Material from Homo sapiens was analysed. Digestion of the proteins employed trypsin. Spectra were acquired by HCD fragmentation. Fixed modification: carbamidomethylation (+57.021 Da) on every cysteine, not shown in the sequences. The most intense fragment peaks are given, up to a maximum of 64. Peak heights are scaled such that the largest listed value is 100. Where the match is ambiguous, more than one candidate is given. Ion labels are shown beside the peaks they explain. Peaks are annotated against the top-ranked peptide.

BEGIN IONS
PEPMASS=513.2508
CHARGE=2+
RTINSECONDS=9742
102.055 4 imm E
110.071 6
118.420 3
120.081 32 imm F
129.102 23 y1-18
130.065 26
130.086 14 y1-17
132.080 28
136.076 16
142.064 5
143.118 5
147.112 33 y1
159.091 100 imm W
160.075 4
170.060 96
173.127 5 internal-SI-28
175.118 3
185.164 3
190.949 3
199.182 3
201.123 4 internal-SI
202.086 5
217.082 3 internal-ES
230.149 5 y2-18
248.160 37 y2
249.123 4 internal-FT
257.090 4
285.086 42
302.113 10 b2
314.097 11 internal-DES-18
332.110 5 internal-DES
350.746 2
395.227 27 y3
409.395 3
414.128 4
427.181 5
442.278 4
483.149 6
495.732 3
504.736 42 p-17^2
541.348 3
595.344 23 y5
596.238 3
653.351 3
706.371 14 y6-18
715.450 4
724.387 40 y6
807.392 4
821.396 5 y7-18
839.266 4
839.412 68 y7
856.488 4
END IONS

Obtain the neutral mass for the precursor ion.
A neutral mass of 1024.487 Da follows from (m/z − 1.00728) × 2.

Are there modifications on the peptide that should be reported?
No, none.

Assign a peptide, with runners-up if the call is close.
{"WDESIFTK": "99%"}

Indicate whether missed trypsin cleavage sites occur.
Zero.

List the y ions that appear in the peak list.
y1, y2, y3, y5, y6 and y7.

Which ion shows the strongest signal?
m/z 159.091 = imm W; the immonium ion of tryptophan.

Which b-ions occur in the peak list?
b2.